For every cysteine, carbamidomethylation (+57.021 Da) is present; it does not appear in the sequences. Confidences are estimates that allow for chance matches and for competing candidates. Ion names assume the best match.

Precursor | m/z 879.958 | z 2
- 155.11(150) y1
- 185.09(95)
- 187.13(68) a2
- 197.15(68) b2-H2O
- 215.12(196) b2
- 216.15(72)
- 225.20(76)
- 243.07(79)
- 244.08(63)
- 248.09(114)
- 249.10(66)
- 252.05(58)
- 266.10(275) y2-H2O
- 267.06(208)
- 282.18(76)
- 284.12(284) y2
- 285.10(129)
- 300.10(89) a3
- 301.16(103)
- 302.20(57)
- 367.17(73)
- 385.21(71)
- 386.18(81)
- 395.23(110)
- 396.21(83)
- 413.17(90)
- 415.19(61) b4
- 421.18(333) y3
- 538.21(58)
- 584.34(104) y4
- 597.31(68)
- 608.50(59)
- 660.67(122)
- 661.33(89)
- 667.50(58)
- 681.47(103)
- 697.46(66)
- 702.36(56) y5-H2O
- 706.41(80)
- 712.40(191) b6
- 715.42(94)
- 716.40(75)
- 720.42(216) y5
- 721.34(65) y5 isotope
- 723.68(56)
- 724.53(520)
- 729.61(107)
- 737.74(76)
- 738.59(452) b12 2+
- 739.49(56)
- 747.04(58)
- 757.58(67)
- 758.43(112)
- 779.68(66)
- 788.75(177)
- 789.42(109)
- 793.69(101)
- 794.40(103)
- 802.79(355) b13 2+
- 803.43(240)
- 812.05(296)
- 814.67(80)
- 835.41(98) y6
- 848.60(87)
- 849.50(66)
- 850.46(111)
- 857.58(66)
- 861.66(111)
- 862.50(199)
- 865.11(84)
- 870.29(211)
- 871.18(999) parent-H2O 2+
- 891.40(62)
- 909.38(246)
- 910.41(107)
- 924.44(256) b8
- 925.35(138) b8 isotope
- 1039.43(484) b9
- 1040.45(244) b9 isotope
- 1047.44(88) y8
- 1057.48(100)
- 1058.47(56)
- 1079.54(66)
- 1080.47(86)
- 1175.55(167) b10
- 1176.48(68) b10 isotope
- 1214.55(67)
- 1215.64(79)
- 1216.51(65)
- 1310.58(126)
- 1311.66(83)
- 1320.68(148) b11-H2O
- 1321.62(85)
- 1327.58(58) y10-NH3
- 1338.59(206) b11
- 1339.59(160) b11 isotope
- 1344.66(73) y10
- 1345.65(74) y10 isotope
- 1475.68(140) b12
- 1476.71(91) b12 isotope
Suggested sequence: LTLSMR(+10)PDDK(+8)YHEK(+8) (prob. 99%)
Mods: a heavy SILAC label on R6, a heavy SILAC label on K10 and a heavy SILAC label on K14 | Theoretical neutral mass: 1757.8981 Da | Backbone bonds with an ion: 9 of 13 | From protein: Presequence protease, mitochondrial (PITRM1, Q5JRX3) | Species: Homo sapiens | Residues the ladder does not order: L1-T2, L3-S4, M5-R6, P7-D8

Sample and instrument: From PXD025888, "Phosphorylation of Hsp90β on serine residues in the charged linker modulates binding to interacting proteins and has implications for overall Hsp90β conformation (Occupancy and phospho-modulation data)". The specimen is from Homo sapiens. Instrument used: Orbitrap Fusion. Low-resolution MS/MS; allow 0.5 m/z on fragment masses.